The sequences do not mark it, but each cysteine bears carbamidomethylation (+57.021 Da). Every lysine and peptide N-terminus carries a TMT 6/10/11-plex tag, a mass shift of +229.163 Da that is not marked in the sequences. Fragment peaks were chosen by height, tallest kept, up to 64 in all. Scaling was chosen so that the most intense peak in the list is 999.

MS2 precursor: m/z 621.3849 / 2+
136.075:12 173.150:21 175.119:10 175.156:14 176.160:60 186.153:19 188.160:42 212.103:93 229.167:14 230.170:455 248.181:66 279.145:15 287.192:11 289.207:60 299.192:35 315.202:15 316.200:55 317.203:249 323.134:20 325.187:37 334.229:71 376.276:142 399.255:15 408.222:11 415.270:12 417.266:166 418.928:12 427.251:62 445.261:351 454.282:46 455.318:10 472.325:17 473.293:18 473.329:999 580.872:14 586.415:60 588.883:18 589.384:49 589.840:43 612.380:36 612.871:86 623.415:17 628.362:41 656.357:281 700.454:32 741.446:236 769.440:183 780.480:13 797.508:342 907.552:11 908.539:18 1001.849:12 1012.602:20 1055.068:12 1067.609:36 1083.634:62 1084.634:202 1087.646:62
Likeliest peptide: SQPNIPK (secure, 99%)
Elemental formula: C50[13C]8H98N12[15N]2O15
Calculated mass: 1240.7545 Da
Mass error: +0.6 ppm
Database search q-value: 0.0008
Taxon: Homo sapiens
Observed mass: 1240.755 Da
Assignments:
136.075 12 none
173.150 21 none
175.119 10 none
175.156 14 none
176.160 60 none
186.153 19 none
188.160 42 none
212.103 93 internal PN
229.167 14 none
230.170 455 cleaved tag
248.181 66 none
279.145 15 none
287.192 11 none
289.207 60 a1
299.192 35 none
315.202 15 none
316.200 55 none
317.203 249 b1
323.134 20 none
325.187 37 internal PNI
334.229 71 none
376.276 142 y1
399.255 15 y5²⁺
408.222 11 none
415.270 12 none
417.266 166 a2
418.928 12 none
427.251 62 b2-H2O
445.261 351 b2
454.282 46 none
455.318 10 y2-H2O
472.325 17 none
473.293 18 none
473.329 999 y2
580.872 14 none
586.415 60 y3
588.883 18 none
589.384 49 none
589.840 43 none
612.380 36 p-H2O²⁺
612.871 86 p-NH3²⁺
623.415 17 none
628.362 41 a4
656.357 281 b4
700.454 32 y4
741.446 236 a5
769.440 183 b5
780.480 13 y5-NH3
797.508 342 y5
907.552 11 none
908.539 18 y6-NH3
1001.849 12 none
1012.602 20 none
1055.068 12 none
1067.609 36 none
1083.634 62 none
1084.634 202 none
1087.646 62 none

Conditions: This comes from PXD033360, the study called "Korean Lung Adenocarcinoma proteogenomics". The sample was obtained from Homo sapiens. Sample conditions: material: lung tissue; clinical group: never-smoker lung adenocarcinoma without EGFR or ALK alteration; extract: tryptic peptides, high-pH reversed-phase fraction, global proteome; fraction: 23. The peptides result from digestion with trypsin. The instrument in this experiment was Q Exactive; ions were fragmented by HCD.